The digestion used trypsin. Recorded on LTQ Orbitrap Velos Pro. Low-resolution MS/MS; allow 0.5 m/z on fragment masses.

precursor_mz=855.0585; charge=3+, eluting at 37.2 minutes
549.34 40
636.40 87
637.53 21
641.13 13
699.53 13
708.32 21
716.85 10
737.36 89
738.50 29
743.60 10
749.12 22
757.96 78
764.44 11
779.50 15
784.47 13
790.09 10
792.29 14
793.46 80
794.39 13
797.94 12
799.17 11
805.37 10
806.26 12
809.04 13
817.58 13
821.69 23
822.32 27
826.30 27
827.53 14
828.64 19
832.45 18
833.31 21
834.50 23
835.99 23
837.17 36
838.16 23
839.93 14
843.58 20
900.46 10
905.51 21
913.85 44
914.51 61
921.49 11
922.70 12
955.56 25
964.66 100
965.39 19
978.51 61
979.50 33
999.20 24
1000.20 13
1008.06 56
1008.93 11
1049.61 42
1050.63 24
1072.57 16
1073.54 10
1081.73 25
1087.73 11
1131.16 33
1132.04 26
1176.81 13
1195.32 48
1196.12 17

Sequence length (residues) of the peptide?
Residue count: 23.

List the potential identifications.
GNHFPM[+15.9949]C[+57.0215]DDPDLVAGALTSFVQR [high, 99%]

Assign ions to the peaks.
964.66 is b18^2+, 737.36 is y6 or y14^2+, 636.40 is y5, 793.46 is b14^2+, 757.96 is b13^2+, 978.51 is y9, 1008.06 is b19^2+, 1195.32 is b22^2+, 913.85 is b17^2+, 1049.61 is y10, 549.34 is y4, 1131.16 is b21^2+, 979.50 is y9 M+1, 822.32 is b15^2+, 1081.73 is b20^2+, 1050.63 is y10 M+1, 708.32 is b12^2+, 637.53 is y5 M+1, 832.45 is y7-H2O, 921.49 is y8

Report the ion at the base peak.
m/z 964.66 is b18^2+: the first 18 residues (GNHFPMCDDPDLVAGALT), charge 2+.